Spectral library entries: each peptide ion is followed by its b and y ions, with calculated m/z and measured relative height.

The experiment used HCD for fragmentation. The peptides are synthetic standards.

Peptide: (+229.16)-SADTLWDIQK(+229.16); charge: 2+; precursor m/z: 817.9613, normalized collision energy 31
317.202 19 (b1)
376.276 57 (y1)
388.239 11 (b2)
503.266 96 (b3)
504.334 30 (y2)
604.314 25 (b4)
617.418 95 (y3)
717.398 41 (b5)
732.445 32 (y4)
903.477 20 (b6)
918.525 42 (y5)
1018.504 100 (b7)
1031.609 12 (y6)
1131.588 18 (b8)
1132.656 60 (y7)
1247.683 12 (y8)
1259.647 18 (b9)
1318.720 15 (y9)

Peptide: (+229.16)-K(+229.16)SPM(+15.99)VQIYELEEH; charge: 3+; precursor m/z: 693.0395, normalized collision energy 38
156.077 100 (y1)
285.119 14 (y2)
294.218 3 (b1^2)
337.734 7 (b2^2)
386.260 2 (b3^2)
414.162 7 (y3)
459.778 14 (b4^2)
509.312 13 (b5^2)
527.246 4 (y4)
573.341 51 (b6^2)
587.428 8 (b1)
629.883 29 (b7^2)
656.289 1 (y5)
674.460 6 (b2)
711.415 13 (b8^2)
775.936 17 (b9^2)
819.352 2 (y6)
832.478 2 (b10^2)
918.548 1 (b4)
1017.617 1 (b5)
1145.675 2 (b6)